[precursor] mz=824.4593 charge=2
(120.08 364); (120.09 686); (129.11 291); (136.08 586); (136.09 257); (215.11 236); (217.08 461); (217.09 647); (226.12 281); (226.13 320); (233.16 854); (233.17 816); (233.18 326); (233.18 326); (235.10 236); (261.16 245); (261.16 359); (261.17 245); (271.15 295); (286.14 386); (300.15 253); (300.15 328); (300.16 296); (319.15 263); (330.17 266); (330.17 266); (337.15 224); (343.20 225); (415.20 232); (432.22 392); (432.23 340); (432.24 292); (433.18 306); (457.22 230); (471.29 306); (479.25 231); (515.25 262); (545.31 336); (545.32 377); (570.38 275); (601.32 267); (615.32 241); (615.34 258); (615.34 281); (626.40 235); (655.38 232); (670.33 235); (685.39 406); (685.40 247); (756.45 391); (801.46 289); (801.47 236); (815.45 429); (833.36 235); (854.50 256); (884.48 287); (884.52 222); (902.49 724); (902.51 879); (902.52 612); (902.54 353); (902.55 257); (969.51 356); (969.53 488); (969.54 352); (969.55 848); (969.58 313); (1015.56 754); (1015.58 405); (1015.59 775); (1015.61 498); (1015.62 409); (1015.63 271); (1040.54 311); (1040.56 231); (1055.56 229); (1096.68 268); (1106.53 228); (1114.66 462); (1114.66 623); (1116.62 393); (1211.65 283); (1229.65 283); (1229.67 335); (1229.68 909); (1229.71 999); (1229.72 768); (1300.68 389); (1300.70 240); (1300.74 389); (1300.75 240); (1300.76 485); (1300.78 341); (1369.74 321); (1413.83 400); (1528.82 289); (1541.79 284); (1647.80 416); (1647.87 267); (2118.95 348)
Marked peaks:
261.16 → b2+
432.22 → b4+
545.31 → b5+
801.47 → b8+
902.51 → b9+
1015.59 → b10+
1114.66 → b11+
1229.68 → b12+
615.34 → b12++
1300.74 → b13+
1413.83 → b14+
1528.82 → b15+
217.08 → y2-H2O+
330.17 → y3-H2O+
1369.74 → y14-H2O+
415.20 → b4-NH3+
655.38 → b6-H2O+
884.48 → b9-H2O+
233.16 → a2+
815.45 → prec-H2O++
286.14 → int VDA
300.15 → int DAL
343.20 → int GATI
120.08 → imm. F
Best hit: LFGNIKGATIVDALDT
Probability correct: 99%
Molecular formula: C74H122N18O24
Calculated mass: 1646.8879 Da
Bond coverage: 11 of 15
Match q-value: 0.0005
Observed mass: 1646.904 Da
Residues the ladder does not order: L1-F2, G3-N4, K6-A8

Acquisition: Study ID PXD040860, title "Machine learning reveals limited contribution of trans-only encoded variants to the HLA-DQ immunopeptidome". Organism of origin: Homo sapiens. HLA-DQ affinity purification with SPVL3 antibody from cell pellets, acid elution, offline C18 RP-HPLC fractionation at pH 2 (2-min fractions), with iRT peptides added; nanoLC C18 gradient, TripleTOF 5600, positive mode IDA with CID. Recorded for this sample: run type: fraction series; strain: IHW09090; material: HLA-homozygous B lymphoblastoid cells; medium: RPMI with 15% fetal bovine serum and sodium pyruvate; extract: HLA-DQ-bound peptides (SPVL3 antibody affinity eluate); fraction: RP-HPLC fraction 24. The samples were not digested with a protease. Instrument = TripleTOF 5600.